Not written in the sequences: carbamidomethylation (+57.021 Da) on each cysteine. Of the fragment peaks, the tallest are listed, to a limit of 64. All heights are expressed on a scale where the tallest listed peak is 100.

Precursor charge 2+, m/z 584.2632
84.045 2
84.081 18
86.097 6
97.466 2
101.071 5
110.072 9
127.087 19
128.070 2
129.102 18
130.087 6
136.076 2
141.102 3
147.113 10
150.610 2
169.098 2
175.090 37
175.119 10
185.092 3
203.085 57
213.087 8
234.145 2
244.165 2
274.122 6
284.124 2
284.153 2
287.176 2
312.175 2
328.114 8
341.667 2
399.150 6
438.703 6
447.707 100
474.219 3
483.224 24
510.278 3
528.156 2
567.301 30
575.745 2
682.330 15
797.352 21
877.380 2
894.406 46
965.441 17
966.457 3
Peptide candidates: {"AMAPDDGPTHR": 0.99}
Mods: none
Formula: C47H74N16O17S
Calculated monoisotopic mass: 1166.5139 Da
Matched intensity: 81%
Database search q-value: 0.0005
Observed mass: 1166.512 Da
Fragment ions:
84.045 2 n/a
84.081 18 n/a
86.097 6 n/a
97.466 2 n/a
101.071 5 n/a
110.072 9 H immonium
127.087 19 n/a
128.070 2 n/a
129.102 18 n/a
130.087 6 n/a
136.076 2 n/a
141.102 3 int. AP-CO
147.113 10 n/a
150.610 2 n/a
169.098 2 int. AP
175.090 37 a2
175.119 10 y1
185.092 3 int. PD-CO
203.085 57 b2
213.087 8 int. PD
234.145 2 n/a
244.165 2 n/a
274.122 6 b3
284.124 2 int. APD
284.153 2 y5²⁺
287.176 2 n/a
312.175 2 y2
328.114 8 int. PDD
341.667 2 y6²⁺
399.150 6 int. APDD
438.703 6 y8-H2O²⁺
447.707 100 y8²⁺
474.219 3 y9-H2O²⁺
483.224 24 y9²⁺
510.278 3 y4
528.156 2 n/a
567.301 30 y5
575.745 2 prec-NH3²⁺
682.330 15 y6
797.352 21 y7
877.380 2 y8-NH3
894.406 46 y8
965.441 17 y9
966.457 3 n/a

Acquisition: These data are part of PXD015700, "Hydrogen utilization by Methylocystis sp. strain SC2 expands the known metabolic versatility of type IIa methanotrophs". The sample derives from Methylocystis hydrogenophila. Sample conditions: strain: SC2; material: cells. The digesting enzyme was trypsin. Instrument | Q Exactive.